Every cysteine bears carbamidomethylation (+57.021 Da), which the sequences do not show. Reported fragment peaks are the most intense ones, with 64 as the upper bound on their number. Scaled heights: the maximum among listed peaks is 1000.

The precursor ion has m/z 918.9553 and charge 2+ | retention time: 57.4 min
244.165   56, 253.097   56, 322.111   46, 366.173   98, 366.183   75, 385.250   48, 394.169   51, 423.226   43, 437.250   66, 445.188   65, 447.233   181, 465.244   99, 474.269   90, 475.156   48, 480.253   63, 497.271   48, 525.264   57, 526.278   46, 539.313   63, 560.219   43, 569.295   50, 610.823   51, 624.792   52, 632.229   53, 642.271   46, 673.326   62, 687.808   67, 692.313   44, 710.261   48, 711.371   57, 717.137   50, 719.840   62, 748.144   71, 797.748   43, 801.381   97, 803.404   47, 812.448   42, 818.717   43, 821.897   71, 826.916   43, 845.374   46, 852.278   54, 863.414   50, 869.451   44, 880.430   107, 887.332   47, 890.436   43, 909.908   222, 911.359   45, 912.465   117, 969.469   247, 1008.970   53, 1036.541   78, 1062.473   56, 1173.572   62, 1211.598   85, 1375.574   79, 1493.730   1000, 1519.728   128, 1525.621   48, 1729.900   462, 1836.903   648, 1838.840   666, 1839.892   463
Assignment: LTEPGQELPAPEAEMPK
Certainty: 0.90
PTMs: none
Chemical formula: C80H129N19O28S
Protein: Protein ERGIC-53 isoform X1 (LOC106595543, A0ABM3CBV2)
Position in protein: 266-282
Residues whose order the peaks leave open: L1-E3, P4-Q6, E7-L8, P9-A10, P11-M15, P16-K17
Fragment annotation:
ion	m/z
y14	1493.73
precursor	1836.90
y9	969.47
y7	801.38
y11	1211.60
int(PGQEL)	525.26
y2	244.17
b4-18	423.23

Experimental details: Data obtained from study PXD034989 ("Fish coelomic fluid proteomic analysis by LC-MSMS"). The digesting enzyme was trypsin. Instrument | timsTOF Pro.